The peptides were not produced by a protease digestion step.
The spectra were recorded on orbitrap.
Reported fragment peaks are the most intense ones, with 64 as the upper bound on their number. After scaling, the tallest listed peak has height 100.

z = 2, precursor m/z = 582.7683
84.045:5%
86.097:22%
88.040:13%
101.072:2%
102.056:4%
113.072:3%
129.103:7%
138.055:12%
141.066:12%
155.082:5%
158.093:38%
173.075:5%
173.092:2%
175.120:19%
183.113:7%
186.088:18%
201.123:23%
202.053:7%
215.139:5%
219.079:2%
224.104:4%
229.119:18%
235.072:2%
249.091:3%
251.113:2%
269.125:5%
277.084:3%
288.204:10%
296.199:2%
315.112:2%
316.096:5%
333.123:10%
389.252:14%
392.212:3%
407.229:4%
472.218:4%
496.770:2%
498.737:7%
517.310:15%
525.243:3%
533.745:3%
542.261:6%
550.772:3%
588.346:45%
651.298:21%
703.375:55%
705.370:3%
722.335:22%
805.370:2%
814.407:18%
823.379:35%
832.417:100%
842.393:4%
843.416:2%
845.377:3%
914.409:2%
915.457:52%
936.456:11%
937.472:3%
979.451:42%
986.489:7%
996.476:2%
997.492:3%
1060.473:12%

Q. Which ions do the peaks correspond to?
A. {"y1 +R": 175.120, "y2 +L": 288.204, "y3 +T": 389.252, "y4 +Q": 517.310, "y5 +A": 588.346, "y6 +D": 703.375, "y7 +E": 832.417, "y8 +M[+15.9949]": 979.451, "b2 +NA": 186.088, "b3 +M[+15.9949]": 333.123, "y7-H2O": 814.407, "y8-CH4SO": 915.457, "y9-CH4SO": 986.489, "b3-CH4SO": 269.125, "b3-H2O": 315.112, "b3-NH3": 316.096, "a2": 158.093, "parent-CH4SO++": 550.772, "int TL": 215.139, "int AM[+15.9949]": 219.079, "int M[+15.9949]E-CO": 249.091, "int M[+15.9949]E": 277.084, "immonium E-H2O": 84.045, "immonium L/I": 86.097, "immonium D": 88.040, "immonium Q": 101.072, "immonium E": 102.056}

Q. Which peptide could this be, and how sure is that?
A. NAM[+15.9949]EDAQTLR (99%)

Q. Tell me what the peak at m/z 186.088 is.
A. m/z 186.088, ion b2, the first 2 residues (NA), charge 1+.

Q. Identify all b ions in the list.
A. b2 and b3.

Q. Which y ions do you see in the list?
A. y1, y2, y3, y4, y5, y6, y7 and y8.